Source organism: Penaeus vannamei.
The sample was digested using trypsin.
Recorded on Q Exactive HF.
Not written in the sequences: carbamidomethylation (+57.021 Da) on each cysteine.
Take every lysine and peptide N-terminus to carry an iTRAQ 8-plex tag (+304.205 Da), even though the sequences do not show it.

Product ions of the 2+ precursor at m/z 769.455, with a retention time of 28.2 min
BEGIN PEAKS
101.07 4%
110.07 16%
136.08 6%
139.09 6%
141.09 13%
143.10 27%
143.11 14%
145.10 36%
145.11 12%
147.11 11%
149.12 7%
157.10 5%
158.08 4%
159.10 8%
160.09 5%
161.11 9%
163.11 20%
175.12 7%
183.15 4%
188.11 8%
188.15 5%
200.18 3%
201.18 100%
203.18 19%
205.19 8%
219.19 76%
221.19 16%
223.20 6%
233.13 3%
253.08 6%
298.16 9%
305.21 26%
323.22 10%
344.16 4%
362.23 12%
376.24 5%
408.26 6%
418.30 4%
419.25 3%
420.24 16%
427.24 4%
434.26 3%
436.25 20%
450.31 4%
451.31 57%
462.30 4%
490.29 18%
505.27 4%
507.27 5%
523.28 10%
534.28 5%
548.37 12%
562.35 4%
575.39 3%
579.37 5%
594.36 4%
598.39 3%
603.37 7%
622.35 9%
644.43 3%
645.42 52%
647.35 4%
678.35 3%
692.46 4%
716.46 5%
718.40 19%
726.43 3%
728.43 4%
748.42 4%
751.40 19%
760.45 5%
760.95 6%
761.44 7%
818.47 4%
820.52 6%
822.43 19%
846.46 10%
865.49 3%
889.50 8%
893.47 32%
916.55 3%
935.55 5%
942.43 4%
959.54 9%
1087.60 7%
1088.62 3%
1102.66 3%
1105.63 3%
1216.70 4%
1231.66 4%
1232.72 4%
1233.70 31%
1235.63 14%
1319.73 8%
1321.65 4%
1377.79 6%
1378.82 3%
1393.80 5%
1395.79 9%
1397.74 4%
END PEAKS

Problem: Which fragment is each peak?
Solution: 408.26 [a1], 436.25 [b1], 451.31 [y1], 505.27 [b2-H2O], 523.28 [b2], 548.37 [y2], 594.36 [a3], 622.35 [b3], 645.42 [y3], 716.46 [y4], 751.40 [b4], 760.45 [prec-H2O(2+)], 822.43 [b5], 893.47 [b6], 916.55 [y6]

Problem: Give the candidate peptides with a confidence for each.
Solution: {"MSVEAAPPK": "90%"}

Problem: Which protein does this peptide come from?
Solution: Holocytochrome c-type synthase (C7M84_015733, A0A3R7PBY3), residues 72 to 80; number of other genes with the same peptide: 1.

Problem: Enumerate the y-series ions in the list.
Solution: y1, y2, y3, y4 and y6.